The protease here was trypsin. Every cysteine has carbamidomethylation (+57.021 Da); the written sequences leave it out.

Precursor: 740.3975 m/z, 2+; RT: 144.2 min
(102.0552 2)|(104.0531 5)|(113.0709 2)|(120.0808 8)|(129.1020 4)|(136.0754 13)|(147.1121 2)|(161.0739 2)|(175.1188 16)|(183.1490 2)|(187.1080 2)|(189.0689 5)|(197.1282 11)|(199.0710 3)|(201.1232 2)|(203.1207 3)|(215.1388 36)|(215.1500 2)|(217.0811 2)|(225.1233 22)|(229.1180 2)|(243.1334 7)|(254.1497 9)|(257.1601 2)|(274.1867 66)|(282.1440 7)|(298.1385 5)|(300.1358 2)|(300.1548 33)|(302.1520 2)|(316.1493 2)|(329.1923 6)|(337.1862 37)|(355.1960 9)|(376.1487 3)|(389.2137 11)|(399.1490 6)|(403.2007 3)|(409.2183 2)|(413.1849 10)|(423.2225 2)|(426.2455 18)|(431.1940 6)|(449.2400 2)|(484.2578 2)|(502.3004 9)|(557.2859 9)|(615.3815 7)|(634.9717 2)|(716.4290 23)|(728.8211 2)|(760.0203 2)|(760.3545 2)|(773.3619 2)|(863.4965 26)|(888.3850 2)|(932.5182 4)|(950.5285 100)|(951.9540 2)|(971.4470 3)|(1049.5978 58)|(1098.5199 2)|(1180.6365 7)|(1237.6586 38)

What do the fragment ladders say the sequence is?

The precursor m/z of 740.3975 at charge 2+ translates to a neutral mass of 1478.780 Da.

Series: y; read from: C-terminus; start: water plus a proton (19.018):
y1 175.1188: +156.1010 = R
y2 274.1867: +99.0679 = V
y3 389.2137: +115.0270 = D
y4 502.3004: +113.0867 = L/I
y5 615.3815: +113.0811 = L/I
y6 716.4290: +101.0475 = T
y7 863.4965: +147.0675 = F
y8 950.5285: +87.0320 = S
y9 1049.5978: +99.0693 = V
y10 1180.6365: +131.0387 = M
y11 1237.6586: +57.0221 = G
Remainder from the last y ion to MH+: 242.13 = a gap that could be E + L/I, or K + N

Reading the b ions from the N-terminus, with a proton (1.007) as the start:
b2 243.1334: +242.1261 = a gap that could be E + L/I, or K + N
b3 300.1548: +57.0214 = G
b4 431.1940: +131.0392 = M

These steps get as far as {242.1261}GMVSFTLLDVR, leaving the gaps open. Read L as L or I.

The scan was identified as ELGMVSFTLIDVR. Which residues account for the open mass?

242.1261 Da is EL, whose residues add up to 242.127.
The whole peptide comes to 1478.780 Da, against 1478.780 measured.

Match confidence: secure
Assigned peaks: 175.1188 is y_1, 274.1867 is y_2, 389.2137 is y_3, 502.3004 is y_4, 615.3815 is y_5, 716.4290 is y_6, 863.4965 is y_7, 950.5285 is y_8, 1049.5978 is y_9, 1180.6365 is y_10, 1237.6586 is y_11, 243.1334 is b_2, 300.1548 is b_3, 431.1940 is b_4, 257.1601 is y_2-NH3, 932.5182 is y_8-H2O, 225.1233 is b_2-H2O, 282.1440 is b_3-H2O, 413.1849 is b_4-H2O, 102.0552 is a_1, 215.1388 is a_2, 403.2007 is a_4, 161.0739 is int GM-CO, 187.1080 is int VS, 189.0689 is int GM, 201.1232 is int ID-CO, 229.1180 is int ID, 302.1520 is int LGM, 449.2400 is int SFTL, 104.0531 is immonium M, 120.0808 is immonium F